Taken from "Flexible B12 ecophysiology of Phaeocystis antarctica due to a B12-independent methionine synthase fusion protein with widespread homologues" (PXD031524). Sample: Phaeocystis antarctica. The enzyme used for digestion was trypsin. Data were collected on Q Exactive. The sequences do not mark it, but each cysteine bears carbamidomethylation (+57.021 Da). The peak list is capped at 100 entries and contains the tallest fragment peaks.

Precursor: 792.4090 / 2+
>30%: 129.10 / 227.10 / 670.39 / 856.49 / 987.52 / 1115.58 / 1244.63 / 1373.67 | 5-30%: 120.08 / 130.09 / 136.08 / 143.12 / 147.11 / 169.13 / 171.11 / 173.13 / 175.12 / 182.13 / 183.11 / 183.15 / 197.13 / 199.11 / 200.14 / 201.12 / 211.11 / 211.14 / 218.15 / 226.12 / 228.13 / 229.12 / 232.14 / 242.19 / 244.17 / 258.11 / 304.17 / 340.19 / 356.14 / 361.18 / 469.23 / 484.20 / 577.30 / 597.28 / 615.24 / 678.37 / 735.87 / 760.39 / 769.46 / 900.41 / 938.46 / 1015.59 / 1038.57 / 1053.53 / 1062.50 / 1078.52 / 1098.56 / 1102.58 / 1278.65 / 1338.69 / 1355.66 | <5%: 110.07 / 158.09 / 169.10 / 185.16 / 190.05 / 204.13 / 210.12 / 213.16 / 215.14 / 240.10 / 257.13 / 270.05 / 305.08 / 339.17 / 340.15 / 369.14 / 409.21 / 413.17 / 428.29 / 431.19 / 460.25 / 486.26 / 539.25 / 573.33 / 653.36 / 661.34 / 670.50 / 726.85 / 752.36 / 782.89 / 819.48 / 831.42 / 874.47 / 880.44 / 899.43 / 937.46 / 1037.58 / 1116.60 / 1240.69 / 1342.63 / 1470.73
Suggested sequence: IKFEQTM(+15.99)LPAFDK - 90%
PTMs: oxidation on M7
Formula: C73H114N16O21S
Calculated monoisotopic mass: 1582.8065 Da
Cleavages seen: 6 of 12
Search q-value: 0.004
Taxon: Phaeocystis antarctica
Neutral mass: 1582.803 Da
Residues whose order the peaks leave open: F3-Q5, T6-L8, P9-A10, F11-D12
Fragment assignments:
imm. F: 120.08
y1-18: 129.10
y1-17: 130.09
y1: 147.11
b2: 242.19
y3: 409.21
y5: 577.30
y12(2+): 735.87
y8-64: 874.47
y8: 938.46
y11: 1342.63
y12: 1470.73